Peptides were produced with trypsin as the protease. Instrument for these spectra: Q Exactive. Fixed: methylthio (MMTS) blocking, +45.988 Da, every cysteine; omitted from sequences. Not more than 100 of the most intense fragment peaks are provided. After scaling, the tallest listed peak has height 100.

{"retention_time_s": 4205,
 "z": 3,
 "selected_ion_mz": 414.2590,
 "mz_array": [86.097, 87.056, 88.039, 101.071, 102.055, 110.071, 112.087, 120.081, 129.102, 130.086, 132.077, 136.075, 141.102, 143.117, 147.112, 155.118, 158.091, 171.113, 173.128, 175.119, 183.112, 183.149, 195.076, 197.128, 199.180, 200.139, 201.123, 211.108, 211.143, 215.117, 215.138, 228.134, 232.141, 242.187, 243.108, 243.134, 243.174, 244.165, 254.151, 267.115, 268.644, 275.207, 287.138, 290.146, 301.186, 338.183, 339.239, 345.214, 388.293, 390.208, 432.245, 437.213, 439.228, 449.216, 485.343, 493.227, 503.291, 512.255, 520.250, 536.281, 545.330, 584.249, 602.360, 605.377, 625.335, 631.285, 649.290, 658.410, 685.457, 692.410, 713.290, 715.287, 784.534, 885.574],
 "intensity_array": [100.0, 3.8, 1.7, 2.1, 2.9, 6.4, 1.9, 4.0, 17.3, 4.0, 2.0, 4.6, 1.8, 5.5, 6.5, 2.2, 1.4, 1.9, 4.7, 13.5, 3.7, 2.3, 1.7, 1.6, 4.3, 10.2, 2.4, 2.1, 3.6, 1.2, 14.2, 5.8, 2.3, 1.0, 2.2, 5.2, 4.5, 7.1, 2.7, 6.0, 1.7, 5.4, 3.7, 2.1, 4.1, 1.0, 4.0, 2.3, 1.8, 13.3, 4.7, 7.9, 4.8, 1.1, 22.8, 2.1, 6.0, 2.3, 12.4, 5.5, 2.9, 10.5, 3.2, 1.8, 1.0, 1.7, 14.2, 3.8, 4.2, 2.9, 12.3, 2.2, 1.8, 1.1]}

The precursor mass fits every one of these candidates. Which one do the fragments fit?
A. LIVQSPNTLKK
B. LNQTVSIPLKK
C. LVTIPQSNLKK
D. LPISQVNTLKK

LNQTVSIPLKK, candidate B. b and y ions matched: 3 for A, 9 for B, 3 for C and 4 for D.

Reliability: secure
Labelled peaks:
mz,ion
86.097,L/I immonium
87.056,N immonium
101.071,Q immonium
129.102,y1-H2O
130.086,y1-NH3
147.112,y1
200.139,a2
211.108,b2-NH3
228.134,b2
243.174,y4²⁺
275.207,y2
338.183,b3-H2O
339.239,internal-PLK
388.293,y3
439.228,b4-H2O
485.343,y4
625.335,b6-H2O
685.457,y6
784.534,y7
885.574,y8